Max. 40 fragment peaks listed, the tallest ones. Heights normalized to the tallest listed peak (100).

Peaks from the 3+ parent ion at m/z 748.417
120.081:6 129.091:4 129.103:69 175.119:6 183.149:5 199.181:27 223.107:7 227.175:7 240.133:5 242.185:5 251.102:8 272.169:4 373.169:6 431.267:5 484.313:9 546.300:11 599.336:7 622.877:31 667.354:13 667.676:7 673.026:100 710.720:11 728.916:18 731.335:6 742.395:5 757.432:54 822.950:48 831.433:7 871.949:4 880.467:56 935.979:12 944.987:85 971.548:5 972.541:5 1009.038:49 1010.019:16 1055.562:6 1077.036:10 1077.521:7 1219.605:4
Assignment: LIKEDMGPDAVIIGSYRLPR, probability 90%
Elemental formula: C100H167N27O29S; Theoretical neutral mass: 2242.2144 Da; Matched intensity: 75%; Bond coverage: 10 of 19; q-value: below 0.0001; Precursor neutral mass: 2242.229 Da
Annotation: 673.03 y18^3 | 944.99 y17^2 | 880.47 y16^2 | 757.43 y14^2 | 1009.04 y18^2 | 822.95 y15^2 | 622.88 y11^2 | 199.18 a2 | 728.92 y13^2 | 935.98 y17-H2O^2 | 710.72 y19^3 | 484.31 b4 | 251.10 int(SY) | 831.43 y7-NH3 | 223.11 int(SY-CO) | 599.34 b5 | 227.18 b2 | 175.12 y1 | 373.17 int(KED) | 242.19 int(IK) | 742.40 parent-H2O^3 | 871.95 y16-NH3^2 | 272.17 y2

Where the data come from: Origin (species): Desulfofundulus sp. TPOSR. Recorded for this sample: strain: TPOSR (DSM 110707); genome: GCF_011393055.1; material: cells; treatment: lactate (20 mM) as electron donor; time: mid-exponential phase. The protease here was trypsin. The instrument in this experiment was Orbitrap Exploris 480; ions were fragmented by HCD.